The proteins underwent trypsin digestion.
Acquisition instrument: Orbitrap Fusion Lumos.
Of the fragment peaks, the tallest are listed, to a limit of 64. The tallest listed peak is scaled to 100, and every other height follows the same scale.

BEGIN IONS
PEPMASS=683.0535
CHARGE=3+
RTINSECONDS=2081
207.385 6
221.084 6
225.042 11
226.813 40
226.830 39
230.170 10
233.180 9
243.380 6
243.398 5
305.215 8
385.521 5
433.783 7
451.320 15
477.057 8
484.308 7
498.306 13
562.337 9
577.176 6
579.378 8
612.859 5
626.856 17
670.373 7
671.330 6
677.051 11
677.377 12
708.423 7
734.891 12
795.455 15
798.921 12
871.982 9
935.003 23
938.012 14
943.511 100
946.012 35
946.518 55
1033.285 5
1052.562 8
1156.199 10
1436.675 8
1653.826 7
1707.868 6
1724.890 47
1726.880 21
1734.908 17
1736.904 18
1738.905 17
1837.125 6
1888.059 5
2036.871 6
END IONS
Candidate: (+304.21)-K(+304.21)EEQESEQK(+304.21) - 99%
Mods: a TMTpro tag on the N-terminus, a TMTpro tag on K1 and a TMTpro tag on K9
Formula: C69[13C]21H150N16[15N]6O30
Theoretical neutral mass: 2046.1415 Da
Share of listed intensity explained: 21%
Backbone bonds with an ion: 7 of 8
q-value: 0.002
Observed mass: 2046.139 Da
Residues whose order the peaks leave open: K1-E2
What each peak is: y1 (451.320), y2 (579.378), y3 (708.423), y4 (795.455), y6 (1052.562), b2++ (433.783), b3++ (498.306), b4++ (562.337), b5++ (626.856), b6++ (670.373), b7++ (734.891), b8++ (798.921), prec-H2O+++ (677.051), prec-NH3+++ (677.377), tag ion (305.215)